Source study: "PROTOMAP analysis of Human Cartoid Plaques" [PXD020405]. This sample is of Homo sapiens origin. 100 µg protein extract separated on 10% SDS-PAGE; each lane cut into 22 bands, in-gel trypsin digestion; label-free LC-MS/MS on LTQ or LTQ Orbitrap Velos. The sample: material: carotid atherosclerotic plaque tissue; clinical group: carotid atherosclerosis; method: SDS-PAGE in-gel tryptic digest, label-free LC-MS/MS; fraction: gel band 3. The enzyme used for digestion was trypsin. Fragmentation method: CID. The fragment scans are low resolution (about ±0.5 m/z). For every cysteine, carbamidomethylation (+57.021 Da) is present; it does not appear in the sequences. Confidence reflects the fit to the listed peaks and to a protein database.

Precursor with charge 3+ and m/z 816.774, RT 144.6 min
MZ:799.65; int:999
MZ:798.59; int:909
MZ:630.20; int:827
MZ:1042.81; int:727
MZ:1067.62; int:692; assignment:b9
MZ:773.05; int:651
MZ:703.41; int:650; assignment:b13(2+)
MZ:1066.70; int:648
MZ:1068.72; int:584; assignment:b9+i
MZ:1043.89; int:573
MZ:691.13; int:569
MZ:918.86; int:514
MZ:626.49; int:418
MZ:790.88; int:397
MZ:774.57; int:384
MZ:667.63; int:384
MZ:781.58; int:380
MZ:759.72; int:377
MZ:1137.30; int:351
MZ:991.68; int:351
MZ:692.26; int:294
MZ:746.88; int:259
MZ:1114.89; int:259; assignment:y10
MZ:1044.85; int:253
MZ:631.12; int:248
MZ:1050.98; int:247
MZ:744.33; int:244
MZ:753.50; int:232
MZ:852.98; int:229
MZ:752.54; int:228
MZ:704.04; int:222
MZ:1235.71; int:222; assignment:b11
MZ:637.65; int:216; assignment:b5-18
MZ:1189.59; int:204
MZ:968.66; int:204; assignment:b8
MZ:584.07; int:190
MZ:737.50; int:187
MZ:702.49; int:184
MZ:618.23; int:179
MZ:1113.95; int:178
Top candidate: CMHLLLEAVPAVAPQ[+0.9840]TSILDLR, 30%; CMHLLLEAVPAVAPQTSILDLR[+0.9840], 5%
Localization is not certain.
Measured neutral mass: 2447.300 Da